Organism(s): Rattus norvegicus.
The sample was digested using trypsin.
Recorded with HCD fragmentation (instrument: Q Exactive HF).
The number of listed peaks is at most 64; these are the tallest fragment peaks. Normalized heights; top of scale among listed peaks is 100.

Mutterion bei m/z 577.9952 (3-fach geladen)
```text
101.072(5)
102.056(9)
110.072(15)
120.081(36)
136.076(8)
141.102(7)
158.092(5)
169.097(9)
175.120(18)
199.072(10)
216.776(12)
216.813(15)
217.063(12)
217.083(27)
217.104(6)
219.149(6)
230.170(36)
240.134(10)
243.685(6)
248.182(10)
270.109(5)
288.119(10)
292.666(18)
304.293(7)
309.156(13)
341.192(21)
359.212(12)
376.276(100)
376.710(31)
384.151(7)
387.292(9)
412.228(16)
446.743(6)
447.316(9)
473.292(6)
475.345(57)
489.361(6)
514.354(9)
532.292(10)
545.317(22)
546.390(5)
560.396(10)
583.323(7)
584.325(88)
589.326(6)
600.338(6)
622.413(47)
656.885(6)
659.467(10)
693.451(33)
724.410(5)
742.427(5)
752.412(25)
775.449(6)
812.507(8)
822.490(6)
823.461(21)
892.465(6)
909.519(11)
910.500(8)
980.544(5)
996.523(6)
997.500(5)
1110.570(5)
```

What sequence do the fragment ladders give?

The neutral mass of the precursor (m/z 577.9952, 3+) is 1730.964 Da.

For the y series, read from the C-terminus and start from water plus a proton (19.018):
y1 376.276: +357.258 = K(+229.16)
y2 475.345: +99.069 = V
y3 622.413: +147.068 = F
y4 693.451: +71.038 = A
y5 822.490: +129.039 = E
y6 909.519: +87.029 = S
y7 980.544: +71.025 = A
What is left from the last y ion to MH+: 751.43 = an unread stretch

b series, read from the N-terminus, starting from a proton (1.007):
b1 359.212: +358.205 = E with the terminal +229.16
b3 584.325: +225.113 = a gap, perhaps P + Q
b5 752.412: +168.087 = a gap, perhaps A + P
b6 823.461: +71.049 = A
b7 910.500: +87.039 = S
b9 1110.570: +200.070 = a gap, perhaps A + E
Gap from the last b ion to MH+ - H2O: 603.39 = an unread stretch

Together the steps give (tmt)-E{225.113}{168.087}ASEAFVK(tmt), with each open stretch written as its mass.

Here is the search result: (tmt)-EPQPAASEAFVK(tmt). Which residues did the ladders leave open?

Gap 225.113 -> PQ (225.111)
Gap 168.087 -> PA (168.090)
Whole peptide: calculated 1730.961 Da, measured 1730.964.

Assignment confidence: very strong, 99%
Peak annotations: immonium Q (101.072); immonium E (102.056); immonium F (120.081); internal-PA-CO (141.102); internal-PA (169.097); internal-SE-H2O (199.072); internal-SE (217.083); tag ion (230.170); internal-PAA (240.134); internal-ASE-H2O (270.109); internal-ASE (288.119); b1 (359.212); y1 (376.276); y2 (475.345); b3 (584.325); y3 (622.413); y4 (693.451); b5 (752.412); y5 (822.490); b6 (823.461); b7-H2O (892.465); y6 (909.519); b7 (910.500); y7 (980.544); b9 (1110.570)